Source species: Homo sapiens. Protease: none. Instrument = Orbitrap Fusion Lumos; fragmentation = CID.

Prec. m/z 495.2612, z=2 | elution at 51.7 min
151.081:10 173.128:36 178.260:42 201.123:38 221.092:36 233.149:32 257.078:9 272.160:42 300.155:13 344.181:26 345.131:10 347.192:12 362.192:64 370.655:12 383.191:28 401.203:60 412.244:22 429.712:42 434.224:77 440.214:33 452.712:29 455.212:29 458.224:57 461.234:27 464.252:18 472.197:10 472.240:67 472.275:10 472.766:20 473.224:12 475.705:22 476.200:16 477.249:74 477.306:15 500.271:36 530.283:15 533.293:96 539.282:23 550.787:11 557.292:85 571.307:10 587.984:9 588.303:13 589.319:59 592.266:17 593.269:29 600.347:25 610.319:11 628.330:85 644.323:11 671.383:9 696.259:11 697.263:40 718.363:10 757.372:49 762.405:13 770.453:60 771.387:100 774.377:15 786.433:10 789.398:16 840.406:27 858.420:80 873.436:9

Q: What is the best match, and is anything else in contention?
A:
#1 TVAEVQETL | 0.99

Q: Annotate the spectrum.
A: 173.13 (a2) | 201.12 (b2) | 233.15 (y2) | 272.16 (b3) | 300.16 (internal VAE) | 344.18 (y3-18) | 362.19 (y3) | 383.19 (b4-18) | 401.20 (b4) | 458.22 (internal VQET) | 472.24 (y4-18) | 472.28 (a5) | 473.22 (y4-17) | 500.27 (b5) | 571.31 (y5-18) | 589.32 (y5) | 610.32 (b6-18) | 628.33 (b6) | 718.36 (y6) | 757.37 (b7) | 771.39 (y7-18) | 789.40 (y7) | 840.41 (b8-18) | 858.42 (b8)

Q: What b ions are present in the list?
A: b2, b3, b4, b5, b6, b7 and b8.